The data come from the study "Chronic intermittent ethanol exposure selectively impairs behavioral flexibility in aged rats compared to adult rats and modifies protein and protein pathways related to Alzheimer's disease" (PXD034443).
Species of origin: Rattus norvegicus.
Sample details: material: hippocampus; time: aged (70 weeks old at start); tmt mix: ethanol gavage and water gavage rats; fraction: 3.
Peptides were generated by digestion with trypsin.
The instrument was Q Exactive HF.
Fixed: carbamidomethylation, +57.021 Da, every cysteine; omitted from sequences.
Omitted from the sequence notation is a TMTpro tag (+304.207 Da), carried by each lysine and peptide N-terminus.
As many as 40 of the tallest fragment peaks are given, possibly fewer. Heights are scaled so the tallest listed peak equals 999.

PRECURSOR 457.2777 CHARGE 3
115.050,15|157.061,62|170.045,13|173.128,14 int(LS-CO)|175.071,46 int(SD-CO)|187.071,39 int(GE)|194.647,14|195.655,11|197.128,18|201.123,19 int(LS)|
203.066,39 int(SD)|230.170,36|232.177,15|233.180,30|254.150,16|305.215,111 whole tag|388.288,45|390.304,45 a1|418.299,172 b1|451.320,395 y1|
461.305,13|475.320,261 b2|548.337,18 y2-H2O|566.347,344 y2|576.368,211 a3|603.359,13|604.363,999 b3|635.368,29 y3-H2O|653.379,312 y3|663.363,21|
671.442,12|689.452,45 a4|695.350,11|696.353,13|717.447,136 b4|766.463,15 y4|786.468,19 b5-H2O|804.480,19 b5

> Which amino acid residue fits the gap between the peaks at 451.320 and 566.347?
They sit 115.027 apart, and that matches aspartate (D) (residue mass 115.027).

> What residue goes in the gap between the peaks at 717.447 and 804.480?
Observed 87.033, residue mass 87.032, matched to serine (S).

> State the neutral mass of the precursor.
The neutral mass is 1368.811 Da, from (m/z − 1.00728) × 3.

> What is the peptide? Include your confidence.
- LGELSDK, probability 99%

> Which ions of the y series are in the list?
y1, y2, y3 and y4.

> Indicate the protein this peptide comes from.
Clathrin interactor 1 (Clint1, A0A0G2JW94), residues 201 to 207 (other genes whose proteins hold it: 2).